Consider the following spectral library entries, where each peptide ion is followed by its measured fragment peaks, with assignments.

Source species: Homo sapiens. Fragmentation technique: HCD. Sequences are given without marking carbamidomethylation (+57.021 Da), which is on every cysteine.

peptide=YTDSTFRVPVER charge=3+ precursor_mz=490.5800
136.076 (rel. 100) (Imm-Y)
603.317 (rel. 44) (y10^2)
653.841 (rel. 43) (y11^2)
545.803 (rel. 38) (y9^2)
192.102 (rel. 29)
175.119 (rel. 23) (y1)
237.123 (rel. 18) (a2)
500.282 (rel. 10) (y4)
119.049 (rel. 7)
599.350 (rel. 5) (y5)
265.118 (rel. 5) (b2)
644.833 (rel. 5) (y11-H2O^2)
658.833 (rel. 5)
631.828 (rel. 4)
120.081 (rel. 4) (Imm-F)
116.071 (rel. 4)
110.071 (rel. 4)
530.257 (rel. 3)
885.489 (rel. 3) (y7-NH3)
202.086 (rel. 3)
594.809 (rel. 3) (y10-NH3^2)
1031.513 (rel. 3)
304.160 (rel. 3) (y2)
451.763 (rel. 3) (y7^2)
502.288 (rel. 3) (y8^2)
1132.553 (rel. 3)
217.081 (rel. 2) (TD internal)
738.426 (rel. 2) (y6-NH3)
189.087 (rel. 2) (ST internal)
916.493 (rel. 2)
935.448 (rel. 2)
147.044 (rel. 2)
112.087 (rel. 2) (Imm-R-NH3)
265.632 (rel. 2)
286.103 (rel. 2)
594.314 (rel. 2) (y10-H2O^2)
129.102 (rel. 2)
158.092 (rel. 2) (y1-NH3)
607.287 (rel. 2)
1003.524 (rel. 2)
Confidence: strong, 90%